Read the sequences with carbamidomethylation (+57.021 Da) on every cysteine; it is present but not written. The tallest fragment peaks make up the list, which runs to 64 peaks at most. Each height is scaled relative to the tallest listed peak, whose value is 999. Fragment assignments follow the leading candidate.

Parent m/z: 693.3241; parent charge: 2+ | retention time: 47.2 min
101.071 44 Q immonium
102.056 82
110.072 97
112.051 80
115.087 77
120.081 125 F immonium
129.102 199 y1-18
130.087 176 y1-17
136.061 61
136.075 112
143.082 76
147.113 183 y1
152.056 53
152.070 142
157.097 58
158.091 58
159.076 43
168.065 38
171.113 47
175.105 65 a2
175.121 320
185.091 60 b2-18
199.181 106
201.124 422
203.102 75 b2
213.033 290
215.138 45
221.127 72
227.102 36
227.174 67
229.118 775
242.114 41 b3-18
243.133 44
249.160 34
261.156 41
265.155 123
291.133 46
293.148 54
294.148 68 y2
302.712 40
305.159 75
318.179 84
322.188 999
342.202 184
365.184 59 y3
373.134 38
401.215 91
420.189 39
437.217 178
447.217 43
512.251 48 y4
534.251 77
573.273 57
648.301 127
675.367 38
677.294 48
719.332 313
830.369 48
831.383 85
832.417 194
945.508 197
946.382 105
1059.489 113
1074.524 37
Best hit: TTGSDNGQIFAM(ox)K 90%
Molecular formula: C57H92N16O22S
Precursor mass error: +3.1 ppm
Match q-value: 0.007
Taxon: Caenorhabditis elegans
Observed mass: 1384.634 Da

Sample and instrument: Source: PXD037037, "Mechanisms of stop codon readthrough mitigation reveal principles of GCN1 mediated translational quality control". The study's record names Caenorhabditis elegans and Homo sapiens. Digest: trypsin. Acquired on Q Exactive HF with HCD.